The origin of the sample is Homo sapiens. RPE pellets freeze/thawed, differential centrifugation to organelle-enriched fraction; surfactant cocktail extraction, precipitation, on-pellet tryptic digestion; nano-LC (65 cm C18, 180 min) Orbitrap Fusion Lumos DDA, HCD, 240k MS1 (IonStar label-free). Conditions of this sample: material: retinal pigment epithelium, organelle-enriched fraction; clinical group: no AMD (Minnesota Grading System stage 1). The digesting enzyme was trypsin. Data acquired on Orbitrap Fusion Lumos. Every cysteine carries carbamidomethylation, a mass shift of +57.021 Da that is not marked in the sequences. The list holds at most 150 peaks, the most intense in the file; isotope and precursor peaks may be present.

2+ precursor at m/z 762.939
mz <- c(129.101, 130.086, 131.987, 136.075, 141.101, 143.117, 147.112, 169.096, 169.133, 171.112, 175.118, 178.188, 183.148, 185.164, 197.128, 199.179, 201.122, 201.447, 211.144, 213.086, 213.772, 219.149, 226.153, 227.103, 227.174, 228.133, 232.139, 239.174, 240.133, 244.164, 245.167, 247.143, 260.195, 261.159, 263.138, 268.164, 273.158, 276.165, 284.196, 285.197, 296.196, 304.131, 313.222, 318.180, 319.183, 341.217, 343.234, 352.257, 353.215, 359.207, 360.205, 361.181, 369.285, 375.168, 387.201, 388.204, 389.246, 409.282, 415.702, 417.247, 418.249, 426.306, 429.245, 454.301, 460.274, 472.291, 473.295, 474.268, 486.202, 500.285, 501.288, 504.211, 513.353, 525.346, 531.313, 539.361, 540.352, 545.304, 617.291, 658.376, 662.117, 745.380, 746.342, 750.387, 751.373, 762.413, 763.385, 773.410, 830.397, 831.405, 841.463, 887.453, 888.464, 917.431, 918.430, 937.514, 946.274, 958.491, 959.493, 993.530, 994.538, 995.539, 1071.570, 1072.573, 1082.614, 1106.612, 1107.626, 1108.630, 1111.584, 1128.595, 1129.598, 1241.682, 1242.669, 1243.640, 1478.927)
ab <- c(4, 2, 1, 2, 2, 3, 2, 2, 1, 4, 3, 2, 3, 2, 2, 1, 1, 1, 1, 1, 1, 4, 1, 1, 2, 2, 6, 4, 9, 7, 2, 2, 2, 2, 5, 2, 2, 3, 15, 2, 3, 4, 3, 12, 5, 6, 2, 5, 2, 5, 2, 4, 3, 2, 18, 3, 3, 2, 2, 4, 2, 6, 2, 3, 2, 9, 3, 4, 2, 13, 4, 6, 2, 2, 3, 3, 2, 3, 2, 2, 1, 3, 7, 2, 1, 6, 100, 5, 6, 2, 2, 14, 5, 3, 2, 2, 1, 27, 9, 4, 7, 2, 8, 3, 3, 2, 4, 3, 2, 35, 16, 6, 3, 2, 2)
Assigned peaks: 175.12 y1 +R | 232.14 y2 +G | 361.18 y3 +E | 474.27 y4 +I | 545.30 y5 +A | 773.41 y7 +S[+27.9949]L | 887.45 y8 +N | 958.49 y9 +A | 1071.57 y10 +L | 1128.60 y11 +G | 1241.68 y12 +L | 171.11 b2 +LG | 284.20 b3 +L | 454.30 b5 +LG | 143.12 a2 | 426.31 a5 | 341.22 int. GLLG | 285.20 b3 isotope | 888.46 y8 isotope | 959.49 y9 isotope | 1072.57 y10 isotope | 1129.60 y11 isotope
Top candidate: LGLLGLANS[+27.9949]LAIEGR
Estimated confidence: 90%
Modifications: formylation on S9
Calculated mass: 1523.8671 Da
Bond coverage: 12 of 14
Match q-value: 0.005
Species: Homo sapiens
Precursor neutral mass: 1523.863 Da